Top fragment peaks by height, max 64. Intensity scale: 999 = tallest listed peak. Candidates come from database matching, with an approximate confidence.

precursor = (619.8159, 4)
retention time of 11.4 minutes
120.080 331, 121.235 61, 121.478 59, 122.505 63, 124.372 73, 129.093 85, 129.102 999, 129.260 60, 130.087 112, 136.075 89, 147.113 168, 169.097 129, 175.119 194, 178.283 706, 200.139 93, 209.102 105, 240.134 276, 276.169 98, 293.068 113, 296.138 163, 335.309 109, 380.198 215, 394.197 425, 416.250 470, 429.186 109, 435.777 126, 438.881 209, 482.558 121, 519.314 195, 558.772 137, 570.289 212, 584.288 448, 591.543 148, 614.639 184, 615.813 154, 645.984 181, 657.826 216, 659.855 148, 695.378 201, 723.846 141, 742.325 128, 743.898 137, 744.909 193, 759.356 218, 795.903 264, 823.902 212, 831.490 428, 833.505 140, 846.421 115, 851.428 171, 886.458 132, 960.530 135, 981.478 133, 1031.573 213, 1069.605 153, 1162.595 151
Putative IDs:
* LSAHSPGHVSGHFMAEPSKITSAK [90%]
Formula: C108H170N32O33S
Calculated mass: 2475.2329 Da
Mass error: +0.7 ppm
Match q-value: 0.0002
From protein: Tudor domain-containing protein 6 (Tdrd6, P61407)
Neutral mass: 2475.234 Da
Matched peaks: 129.10 = y1-H2O, 416.25 = y8++, 584.29 = b12++, 831.49 = y8, 394.20 = b8++, 120.08 = immonium F, 795.90 = y15++, 657.83 = b13++, 1031.57 = y10, 438.88 = b13+++, 519.31 = y5, 147.11 = y1, 296.14 = int(SAH), 1162.60 = y11, 591.54 = y23++++, 960.53 = y9, 886.46 = b9, 482.56 = b14+++, 130.09 = y1-NH3, 429.19 = int(SGHF), 200.14 = y2-H2O

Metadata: Biological source: Mus musculus. The sample: material: chromatoid body from testis; genotype: Smg6 germ-cell conditional knockout (Ngn3-Cre); extract: DDX4 immunoprecipitation (chromatoid body isolation). Peptides were generated by digestion with trypsin. Acquired on LTQ Orbitrap Elite with HCD.